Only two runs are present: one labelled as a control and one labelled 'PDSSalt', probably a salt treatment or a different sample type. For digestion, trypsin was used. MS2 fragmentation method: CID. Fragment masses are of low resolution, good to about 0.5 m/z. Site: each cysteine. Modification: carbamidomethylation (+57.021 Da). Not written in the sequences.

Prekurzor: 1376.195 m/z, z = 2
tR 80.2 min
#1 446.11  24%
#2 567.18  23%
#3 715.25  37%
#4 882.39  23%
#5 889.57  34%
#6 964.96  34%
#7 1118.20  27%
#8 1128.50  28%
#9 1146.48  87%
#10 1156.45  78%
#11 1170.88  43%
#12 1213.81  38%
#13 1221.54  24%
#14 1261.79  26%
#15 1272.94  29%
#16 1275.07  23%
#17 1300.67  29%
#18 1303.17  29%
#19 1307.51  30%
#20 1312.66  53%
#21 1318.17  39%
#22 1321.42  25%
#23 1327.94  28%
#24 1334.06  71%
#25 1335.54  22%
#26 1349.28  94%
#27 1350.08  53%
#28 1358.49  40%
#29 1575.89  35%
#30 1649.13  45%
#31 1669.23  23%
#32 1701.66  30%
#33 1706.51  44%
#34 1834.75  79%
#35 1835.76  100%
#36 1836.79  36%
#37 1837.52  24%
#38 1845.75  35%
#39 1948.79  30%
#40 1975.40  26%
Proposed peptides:
  PIDNGPPILPEAYLDISGSSINPSER (confidence 90%)
Formula: C121H191N31O42
Calculated monoisotopic mass: 2750.3763 Da
Bonds covered: 7 of 25
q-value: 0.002
Neutral mass: 2750.375 Da
Residues the ladder does not order: I2-D3, G5-L9, P10-D15, I16-G18, I21-R26
Identified fragments:
#1 446.11  24% "?"
#2 567.18  23% "?"
#3 715.25  37% "y6"
#4 882.39  23% "?"
#5 889.57  34% "y8"
#6 964.96  34% "?"
#7 1118.20  27% "?"
#8 1128.50  28% "y11-H2O or y21^2+"
#9 1146.48  87% "y11"
#10 1156.45  78% "y22^2+"
#11 1170.88  43% "?"
#12 1213.81  38% "y23^2+"
#13 1221.54  24% "?"
#14 1261.79  26% "?"
#15 1272.94  29% "?"
#16 1275.07  23% "?"
#17 1300.67  29% "?"
#18 1303.17  29% "?"
#19 1307.51  30% "?"
#20 1312.66  53% "?"
#21 1318.17  39% "?"
#22 1321.42  25% "?"
#23 1327.94  28% "y25^2+"
#24 1334.06  71% "?"
#25 1335.54  22% "?"
#26 1349.28  94% "?"
#27 1350.08  53% "?"
#28 1358.49  40% "?"
#29 1575.89  35% "?"
#30 1649.13  45% "?"
#31 1669.23  23% "?"
#32 1701.66  30% "?"
#33 1706.51  44% "?"
#34 1834.75  79% "y17"
#35 1835.76  100% "y17 13C"
#36 1836.79  36% "?"
#37 1837.52  24% "?"
#38 1845.75  35% "?"
#39 1948.79  30% "?"
#40 1975.40  26% "?"